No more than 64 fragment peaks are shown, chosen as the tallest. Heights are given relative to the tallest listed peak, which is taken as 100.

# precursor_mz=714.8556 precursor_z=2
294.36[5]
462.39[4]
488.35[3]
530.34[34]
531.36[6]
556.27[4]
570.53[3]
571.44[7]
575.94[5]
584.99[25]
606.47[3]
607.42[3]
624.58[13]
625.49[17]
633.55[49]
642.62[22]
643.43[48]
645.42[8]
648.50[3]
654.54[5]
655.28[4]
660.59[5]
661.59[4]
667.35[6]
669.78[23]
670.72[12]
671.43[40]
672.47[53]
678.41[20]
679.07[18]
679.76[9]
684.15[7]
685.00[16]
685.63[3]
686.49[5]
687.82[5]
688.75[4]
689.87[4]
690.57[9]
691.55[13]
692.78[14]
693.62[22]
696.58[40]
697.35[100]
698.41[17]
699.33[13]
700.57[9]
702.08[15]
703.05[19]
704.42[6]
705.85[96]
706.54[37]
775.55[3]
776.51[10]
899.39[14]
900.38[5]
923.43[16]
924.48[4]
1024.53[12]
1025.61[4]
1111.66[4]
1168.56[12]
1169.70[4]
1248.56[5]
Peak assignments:
| m/z | ion |
|---|---|
| 294.36 | y(2)+ +LR[Label:13C(6)] |
| 530.34 | y(4)+ +HV |
| 645.42 | y(5)+ +D |
| 776.51 | y(6)+ +M |
| 923.43 | y(7)+ +F |
| 462.39 | y(7)++ |
| 1024.53 | y(8)+ +T |
| 1111.66 | y(9)+ +S |
| 556.27 | y(9)++ |
| 1168.56 | y(10)+ +G |
| 584.99 | y(10)++ |
| 633.55 | y(11)++ +P |
| 899.39 | b(8)+ |
| 488.35 | b(5)-H2O+ |
| 705.85 | precursor-H2O++ |
| 531.36 | y(4)+ isotope |
| 900.38 | b(8)+ isotope |
| 924.48 | y(7)+ isotope |
| 1025.61 | y(8)+ isotope |
| 1169.70 | y(10)+ isotope |
Best match: YPGSTFMDHVLR[Label:13C(6)] (prob. 99%)
Elemental formula: C58[13C]6H95N17O18S
Mass error: +0.2 ppm
Explained intensity: 31%
Source protein: ATP-citrate synthase (Acly, Q91V92)
Protein positions: 682-693
Taxon: Mus musculus
Observed mass: 1427.697 Da

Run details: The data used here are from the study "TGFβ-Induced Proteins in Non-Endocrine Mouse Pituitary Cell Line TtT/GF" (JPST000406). The biological source of the sample is Mus musculus. Conditions of this sample: strain: TtT/GF; material: cultured cells; silac mix: vehicle (light) and SB431542 TGFβ receptor I inhibitor (heavy); fraction: fraction 15. Digestion: trypsin. Data were collected on LTQ Orbitrap. The fragment scans are low resolution (about ±0.5 m/z).